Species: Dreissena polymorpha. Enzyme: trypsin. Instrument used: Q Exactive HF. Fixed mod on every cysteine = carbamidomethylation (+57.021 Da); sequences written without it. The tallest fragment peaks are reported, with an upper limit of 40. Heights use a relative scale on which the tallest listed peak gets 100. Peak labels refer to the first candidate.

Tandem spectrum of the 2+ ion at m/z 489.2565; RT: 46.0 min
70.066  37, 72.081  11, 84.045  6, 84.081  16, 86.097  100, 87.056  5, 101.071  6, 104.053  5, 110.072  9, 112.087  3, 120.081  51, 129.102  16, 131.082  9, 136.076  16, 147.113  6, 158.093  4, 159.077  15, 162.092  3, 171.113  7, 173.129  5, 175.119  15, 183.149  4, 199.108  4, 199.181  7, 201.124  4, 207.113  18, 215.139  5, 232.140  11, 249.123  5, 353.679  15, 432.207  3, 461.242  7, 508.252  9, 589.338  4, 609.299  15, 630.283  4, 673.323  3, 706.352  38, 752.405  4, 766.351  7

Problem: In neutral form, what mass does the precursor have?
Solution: A neutral mass of 976.498 Da follows from (m/z − 1.00728) × 2.

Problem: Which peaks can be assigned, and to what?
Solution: 175.119 -> y1, 232.140 -> y2, 508.252 -> y4, 609.299 -> y5, 706.352 -> y6, 353.679 -> y6^2, 159.077 -> b2, 158.093 -> y1-NH3, 131.082 -> a2, 171.113 -> int. PT-CO, 199.108 -> int. PT, 249.123 -> int. TF, 70.066 -> immonium P, 84.045 -> immonium E-H2O, 86.097 -> immonium L/I, 112.087 -> immonium R-NH3, 120.081 -> immonium F

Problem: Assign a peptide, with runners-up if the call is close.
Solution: SALPTFEGR
How sure: secure

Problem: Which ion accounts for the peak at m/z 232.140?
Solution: Peak at m/z 232.140, assigned y2: the last 2 residues (GR), charge 1+.

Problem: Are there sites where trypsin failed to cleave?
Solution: None present.

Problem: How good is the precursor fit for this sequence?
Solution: The error is +0.7 ppm, given a calculated m/z of 489.2562.